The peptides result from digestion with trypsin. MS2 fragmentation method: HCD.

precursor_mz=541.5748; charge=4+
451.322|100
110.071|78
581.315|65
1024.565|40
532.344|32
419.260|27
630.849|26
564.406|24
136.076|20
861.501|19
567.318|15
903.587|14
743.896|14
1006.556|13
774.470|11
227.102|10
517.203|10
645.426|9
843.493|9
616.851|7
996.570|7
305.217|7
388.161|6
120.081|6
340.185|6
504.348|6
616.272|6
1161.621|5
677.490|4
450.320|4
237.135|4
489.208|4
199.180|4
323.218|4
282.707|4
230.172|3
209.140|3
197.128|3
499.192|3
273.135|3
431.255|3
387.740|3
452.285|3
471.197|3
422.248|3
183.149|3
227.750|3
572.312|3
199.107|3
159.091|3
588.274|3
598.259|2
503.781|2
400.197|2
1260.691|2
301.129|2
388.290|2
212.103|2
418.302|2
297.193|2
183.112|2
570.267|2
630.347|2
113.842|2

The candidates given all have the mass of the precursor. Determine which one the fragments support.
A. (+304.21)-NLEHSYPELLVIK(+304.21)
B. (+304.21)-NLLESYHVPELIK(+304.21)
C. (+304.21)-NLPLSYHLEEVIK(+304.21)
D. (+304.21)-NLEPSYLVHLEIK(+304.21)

B; (+304.21)-NLLESYHVPELIK(+304.21). Count of matched b and y ions: 5 for A, 16 for B, 5 for C and 5 for D.

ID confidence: high
Labelled peaks: y1 = 451.32 | y2 = 564.41 | y2(2+) = 282.71 | y3 = 677.49 | y5 = 903.59 | b1 = 419.26 | b2 = 532.34 | b3 = 645.43 | b4 = 774.47 | b5 = 861.50 | b6 = 1024.57 | b7 = 1161.62 | b7(2+) = 581.32 | b8 = 1260.69 | b8(2+) = 630.85 | b10(2+) = 743.90 | b5-H2O = 843.49 | b6-H2O = 1006.56 | b7-H2O(2+) = 572.31 | a2 = 504.35 | a6 = 996.57 | internal-VP = 197.13 | internal-PE-CO = 199.11 | internal-HV-CO = 209.14 | internal-PE = 227.10 | internal-HV = 237.14 | internal-YH-CO = 273.14 | internal-YH = 301.13 | internal-PEL = 340.19 | internal-SYH = 388.16 | internal-YHV = 400.20 | internal-ESYH = 517.20 | immonium H = 110.07 | immonium Y = 136.08 | whole tag = 305.22